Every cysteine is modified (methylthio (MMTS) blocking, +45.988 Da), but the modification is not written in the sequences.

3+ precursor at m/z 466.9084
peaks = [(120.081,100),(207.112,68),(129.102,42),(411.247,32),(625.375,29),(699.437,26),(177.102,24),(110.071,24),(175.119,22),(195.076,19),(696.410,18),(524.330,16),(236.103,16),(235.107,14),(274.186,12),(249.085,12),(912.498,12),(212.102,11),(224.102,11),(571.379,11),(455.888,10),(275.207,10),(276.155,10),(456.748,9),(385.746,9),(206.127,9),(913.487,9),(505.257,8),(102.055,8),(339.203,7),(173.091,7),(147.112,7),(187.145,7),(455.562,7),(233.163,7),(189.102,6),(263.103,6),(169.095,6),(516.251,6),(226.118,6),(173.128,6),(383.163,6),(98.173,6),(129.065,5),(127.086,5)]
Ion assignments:
175.119	y_1 +R
274.186	y_2 +V
411.247	y_3 +H
206.127	y_3^2
524.330	y_4 +L
625.375	y_5 +T
696.410	y_6 +A
912.498	y_8 +DT
456.748	y_8^2
212.102	b_2 +NP
195.076	b_2-17
129.065	internal AG
169.095	internal PA
173.091	internal TA
226.118	internal PAG
235.107	internal FD-28
263.103	internal FD
110.071	Imm-H
120.081	Imm-F
Sequence: NPAGFDTATLHVR (prob. 99%)
PTMs: none
Formula: C61H95N19O19
Theoretical neutral mass: 1397.7052 Da
Bonds covered: 8 of 12
Observed mass: 1397.703 Da
Stretches of unproven order: N1-P2, A3-F5, D6-T7

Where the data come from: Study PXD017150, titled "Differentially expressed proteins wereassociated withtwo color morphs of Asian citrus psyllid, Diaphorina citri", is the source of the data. The sample was taken from Diaphorina citri. The proteins underwent trypsin digestion. The instrument used was Q Exactive.